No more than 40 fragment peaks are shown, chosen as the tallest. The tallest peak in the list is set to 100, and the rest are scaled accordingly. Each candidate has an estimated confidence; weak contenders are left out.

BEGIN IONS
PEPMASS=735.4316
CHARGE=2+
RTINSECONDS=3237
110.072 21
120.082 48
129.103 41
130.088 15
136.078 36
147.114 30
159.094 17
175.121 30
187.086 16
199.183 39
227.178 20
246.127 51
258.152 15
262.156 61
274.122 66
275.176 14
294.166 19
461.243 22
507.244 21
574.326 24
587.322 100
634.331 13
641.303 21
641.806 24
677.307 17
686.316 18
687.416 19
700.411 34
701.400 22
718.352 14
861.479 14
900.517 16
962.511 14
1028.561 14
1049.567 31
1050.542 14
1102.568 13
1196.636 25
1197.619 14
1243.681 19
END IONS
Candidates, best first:
- LLTNNNLLLADQK | 99%
PTMs: none
Molecular formula: C64H112N18O21
Calculated mass: 1468.8249 Da
Error: +16.1 ppm
Matched intensity: 24%
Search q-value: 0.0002
Protein match: Unconventional myosin-Ib (MYO1B, O43795)
Position in protein: 1009-1021
Taxon: Homo sapiens
Cleavage: one end was not made by the enzyme
Order not shown by the fragments: T3-L7, A10-D11
Ions assigned: y1 = 147.11; y2 = 275.18; y4 = 461.24; y5 = 574.33; y6 = 687.42; y11 = 1243.68; b2 = 227.18; y1-H2O = 129.10; y1-NH3 = 130.09; y2-NH3 = 258.15; a2 = 199.18

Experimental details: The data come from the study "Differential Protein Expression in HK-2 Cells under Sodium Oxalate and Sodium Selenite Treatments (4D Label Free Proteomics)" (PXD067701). Organism(s): Homo sapiens. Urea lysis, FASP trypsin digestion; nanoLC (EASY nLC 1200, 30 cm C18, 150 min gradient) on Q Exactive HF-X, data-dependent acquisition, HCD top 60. Recorded for this sample: strain: HK-2; material: cells; treatment: sodium oxalate. The sample was digested using trypsin. Fragmentation by HCD.